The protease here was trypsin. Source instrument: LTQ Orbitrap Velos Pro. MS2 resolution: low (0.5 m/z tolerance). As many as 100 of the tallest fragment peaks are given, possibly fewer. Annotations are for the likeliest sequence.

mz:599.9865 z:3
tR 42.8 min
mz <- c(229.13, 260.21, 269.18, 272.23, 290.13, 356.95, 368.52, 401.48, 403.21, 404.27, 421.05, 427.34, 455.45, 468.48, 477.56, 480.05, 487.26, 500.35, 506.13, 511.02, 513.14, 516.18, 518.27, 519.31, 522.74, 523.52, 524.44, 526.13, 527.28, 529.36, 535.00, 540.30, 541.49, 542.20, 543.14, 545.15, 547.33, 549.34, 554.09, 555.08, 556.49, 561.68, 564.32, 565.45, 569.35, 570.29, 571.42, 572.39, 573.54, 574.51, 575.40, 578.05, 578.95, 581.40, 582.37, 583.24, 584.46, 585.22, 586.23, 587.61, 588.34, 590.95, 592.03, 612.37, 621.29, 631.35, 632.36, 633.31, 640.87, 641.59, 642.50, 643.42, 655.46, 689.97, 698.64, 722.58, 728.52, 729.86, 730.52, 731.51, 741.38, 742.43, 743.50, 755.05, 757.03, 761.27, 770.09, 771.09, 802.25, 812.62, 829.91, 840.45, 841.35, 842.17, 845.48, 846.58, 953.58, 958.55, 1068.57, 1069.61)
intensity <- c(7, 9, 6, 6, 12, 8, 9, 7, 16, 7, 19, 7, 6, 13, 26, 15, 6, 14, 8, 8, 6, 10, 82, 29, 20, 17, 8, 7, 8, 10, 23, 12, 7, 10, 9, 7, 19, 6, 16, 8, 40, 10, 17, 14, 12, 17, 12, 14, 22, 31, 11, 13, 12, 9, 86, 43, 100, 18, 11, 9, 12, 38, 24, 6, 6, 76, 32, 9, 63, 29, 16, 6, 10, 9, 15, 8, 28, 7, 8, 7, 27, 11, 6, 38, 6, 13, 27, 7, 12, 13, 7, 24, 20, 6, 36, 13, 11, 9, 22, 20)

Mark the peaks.
y(2): 290.13
y(3): 403.21
y(4): 518.27
y(5): 631.35
y(6): 730.52
y(7): 845.48
y(8): 958.55
y(8)++: 480.05
y(14)++: 770.09
b(2): 260.21
b(7): 741.38
b(8): 840.45
b(9): 953.58
b(9)++: 477.56
b(10): 1068.57
b(10)++: 535.00
b(11)++: 584.46
b(12)++: 640.87
b(13)++: 698.64
b(14)++: 755.05
b(15)++: 812.62
y(2)-H2O: 272.23
y(9)++ or b(5): 529.36
y(4) iso1: 519.31
y(5) iso1: 632.36
b(7) iso1: 742.43
y(7) iso1: 846.58

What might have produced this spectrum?
VC[Carbamidomethyl]PGDIVVLDVLDLDR (confidence 99%)

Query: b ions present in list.
b2, b7, b8, b9, b10, b11, b12, b13, b14 and b15.

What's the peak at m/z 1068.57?
m/z: 1068.57 | Ion: b(10) | Description: the first 10 residues (VCPGDIVVLD), charge 1+